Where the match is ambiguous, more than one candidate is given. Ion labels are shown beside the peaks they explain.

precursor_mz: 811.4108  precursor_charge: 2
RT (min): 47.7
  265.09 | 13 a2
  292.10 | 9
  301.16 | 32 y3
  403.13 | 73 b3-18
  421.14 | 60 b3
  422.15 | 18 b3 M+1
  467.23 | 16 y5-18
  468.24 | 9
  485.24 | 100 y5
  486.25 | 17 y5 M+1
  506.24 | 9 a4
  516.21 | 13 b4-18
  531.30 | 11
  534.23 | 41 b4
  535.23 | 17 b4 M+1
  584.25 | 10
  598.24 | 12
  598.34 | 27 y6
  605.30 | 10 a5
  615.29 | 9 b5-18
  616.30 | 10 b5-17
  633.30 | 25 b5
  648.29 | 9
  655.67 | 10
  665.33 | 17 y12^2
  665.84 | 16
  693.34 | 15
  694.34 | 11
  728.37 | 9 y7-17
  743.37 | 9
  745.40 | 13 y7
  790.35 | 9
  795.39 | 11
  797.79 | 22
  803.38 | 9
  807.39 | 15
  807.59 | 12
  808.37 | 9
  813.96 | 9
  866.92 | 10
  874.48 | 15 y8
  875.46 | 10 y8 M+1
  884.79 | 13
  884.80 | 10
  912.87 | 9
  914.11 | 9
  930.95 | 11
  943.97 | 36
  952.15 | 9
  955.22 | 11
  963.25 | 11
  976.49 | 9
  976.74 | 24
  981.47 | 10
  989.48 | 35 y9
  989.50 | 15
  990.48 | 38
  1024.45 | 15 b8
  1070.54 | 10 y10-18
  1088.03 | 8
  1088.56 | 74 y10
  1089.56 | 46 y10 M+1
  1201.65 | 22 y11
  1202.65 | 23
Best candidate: EYQIVDEFLPSPGK
P(correct): 99%
PTMs: none
Calculated monoisotopic mass: 1620.8035 Da
Mass error: +2.2 ppm
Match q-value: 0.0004
Source protein: Small ribosomal subunit protein uS5 (A0A7L5NZR6)
Order taken from the database: E1-Y2, P10-S11, P12-K14

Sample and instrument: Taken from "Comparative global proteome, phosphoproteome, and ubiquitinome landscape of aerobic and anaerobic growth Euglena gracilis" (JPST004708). The origin of the sample is Euglena gracilis. The sample: strain: NIES-48; material: cells; treatment: aerobic; medium: nitrogen-free modified Cramer-Myers medium pH 3.5; extract: K-epsilon-GG ubiquitin remnant peptide enrichment; method: timsTOF HT, 60 min gradient, DDA. The peptides come from proteins digested with trypsin. Low-resolution MS/MS; allow 0.5 m/z on fragment masses.